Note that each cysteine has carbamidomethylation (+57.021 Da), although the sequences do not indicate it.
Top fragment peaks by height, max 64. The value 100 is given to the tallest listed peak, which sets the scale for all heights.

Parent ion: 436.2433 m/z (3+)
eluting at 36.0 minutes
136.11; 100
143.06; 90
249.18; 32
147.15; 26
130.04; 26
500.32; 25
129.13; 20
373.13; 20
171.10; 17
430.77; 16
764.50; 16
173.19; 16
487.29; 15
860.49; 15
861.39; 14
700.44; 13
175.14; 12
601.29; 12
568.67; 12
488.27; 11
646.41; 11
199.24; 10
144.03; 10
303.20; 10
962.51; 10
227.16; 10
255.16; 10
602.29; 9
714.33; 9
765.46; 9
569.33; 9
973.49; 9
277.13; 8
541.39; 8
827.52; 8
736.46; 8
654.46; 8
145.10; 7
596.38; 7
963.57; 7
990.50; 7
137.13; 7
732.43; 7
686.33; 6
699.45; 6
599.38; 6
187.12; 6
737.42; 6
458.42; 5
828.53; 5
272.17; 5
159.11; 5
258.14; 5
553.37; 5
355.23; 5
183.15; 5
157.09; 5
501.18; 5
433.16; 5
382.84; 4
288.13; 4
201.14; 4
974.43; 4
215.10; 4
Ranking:
1. GLYLYRPAPEK - very high, 99%
Mods: none | Formula: C62H95N15O16 | Error: -0.0 ppm | Explained intensity: 45% | Bonds covered: 6 of 10 | Taxon: Mycolicibacterium smegmatis | Neutral mass: 1305.708 Da | Order not fixed by the main ion series: G1-L2, Y5-R6, P7-A8, P9-E10
Peak identities: 136.11 Y immonium, 143.06 a2, 147.15 y1, 129.13 y1-H2O, 373.13 y3, 171.10 b2, 430.77 y7^2, 487.29 y8^2, 860.49 y7, 568.67 y9^2, 973.49 y8, 541.39 y5, 187.12 y3^2, 258.14 y2-H2O, 355.23 y3-H2O, 974.43 y8 isotope

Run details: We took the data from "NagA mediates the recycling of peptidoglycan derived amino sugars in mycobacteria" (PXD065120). The sample was taken from Mycolicibacterium smegmatis. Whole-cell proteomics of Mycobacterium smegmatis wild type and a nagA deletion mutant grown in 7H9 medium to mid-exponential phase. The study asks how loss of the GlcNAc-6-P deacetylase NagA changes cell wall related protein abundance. Protease for the digest: trypsin. The mass spectrometer used for acquisition was Orbitrap Fusion. Low-resolution MS/MS; allow 0.5 m/z on fragment masses.